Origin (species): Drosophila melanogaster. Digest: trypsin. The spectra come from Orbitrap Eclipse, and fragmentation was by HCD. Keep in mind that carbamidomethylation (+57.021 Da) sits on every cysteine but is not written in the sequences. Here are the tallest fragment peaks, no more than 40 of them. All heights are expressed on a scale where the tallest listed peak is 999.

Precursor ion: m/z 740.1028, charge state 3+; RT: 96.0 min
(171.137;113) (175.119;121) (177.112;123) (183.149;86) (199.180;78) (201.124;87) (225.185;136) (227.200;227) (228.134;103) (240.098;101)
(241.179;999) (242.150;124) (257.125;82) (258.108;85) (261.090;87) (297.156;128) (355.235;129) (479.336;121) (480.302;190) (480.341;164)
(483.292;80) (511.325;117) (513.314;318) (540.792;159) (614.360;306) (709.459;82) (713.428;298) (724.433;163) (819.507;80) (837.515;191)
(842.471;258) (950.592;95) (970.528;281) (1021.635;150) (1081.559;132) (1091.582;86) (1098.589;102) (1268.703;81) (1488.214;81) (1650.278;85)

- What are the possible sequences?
  1. QLLQQILLAVQQEVTPQLR 95%

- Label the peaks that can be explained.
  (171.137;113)[none] (175.119;121)[y1] (177.112;123)[none] (183.149;86)[none] (199.180;78)[none] (201.124;87)[int(VT)] (225.185;136)[none] (227.200;227)[none] (228.134;103)[int(VQ)] (240.098;101)[int(QE-H2O)]
(241.179;999)[none] (242.150;124)[b2] (257.125;82)[int(QQ)] (258.108;85)[int(QE)] (261.090;87)[none] (297.156;128)[none] (355.235;129)[b3] (479.336;121)[none] (480.302;190)[none] (480.341;164)[none]
(483.292;80)[b4] (511.325;117)[none] (513.314;318)[y4] (540.792;159)[y9-H2O 2+] (614.360;306)[y5] (709.459;82)[none] (713.428;298)[y6] (724.433;163)[b6] (819.507;80)[b7-H2O] (837.515;191)[b7]
(842.471;258)[y7] (950.592;95)[b8] (970.528;281)[y8] (1021.635;150)[b9] (1081.559;132)[y9-NH3] (1091.582;86)[none] (1098.589;102)[y9] (1268.703;81)[y11] (1488.214;81)[none] (1650.278;85)[none]

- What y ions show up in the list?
  y1, y4, y5, y6, y7, y8, y9 and y11.